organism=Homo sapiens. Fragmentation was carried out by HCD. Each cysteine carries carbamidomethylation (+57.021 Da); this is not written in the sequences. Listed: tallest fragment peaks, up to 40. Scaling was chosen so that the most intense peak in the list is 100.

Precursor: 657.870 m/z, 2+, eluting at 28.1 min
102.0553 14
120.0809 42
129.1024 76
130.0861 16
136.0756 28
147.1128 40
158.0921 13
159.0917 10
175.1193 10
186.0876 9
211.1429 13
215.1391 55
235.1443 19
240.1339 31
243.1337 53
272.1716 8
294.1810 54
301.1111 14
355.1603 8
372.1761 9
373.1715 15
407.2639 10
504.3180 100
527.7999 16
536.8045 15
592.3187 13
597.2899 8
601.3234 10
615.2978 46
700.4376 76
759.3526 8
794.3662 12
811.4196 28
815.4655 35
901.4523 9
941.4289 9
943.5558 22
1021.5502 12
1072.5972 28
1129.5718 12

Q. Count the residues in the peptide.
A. Number of residues: 11.

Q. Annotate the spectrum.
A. 102.0553 is imm E, 120.0809 is imm F, 129.1024 is y(1)-H2O, 130.0861 is y(1)-NH3, 147.1128 is y(1), 211.1429 is int(PL), 215.1391 is a(2), 243.1337 is b(2), 294.1810 is y(2), 355.1603 is int(EKD-H2O), 372.1761 is b(3), 373.1715 is int(EKD), 407.2639 is y(3), 504.3180 is y(4), 527.7999 is y(9)-H2O 2+, 536.8045 is y(9) 2+, 592.3187 is y(10)-H2O 2+, 597.2899 is b(5)-H2O, 601.3234 is y(10) 2+, 615.2978 is b(5), 700.4376 is y(6), 811.4196 is b(7), 815.4655 is y(7), 943.5558 is y(8), 1021.5502 is b(9), 1072.5972 is y(9)

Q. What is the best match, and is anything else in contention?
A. LEEKDPVPLFK, probability 99%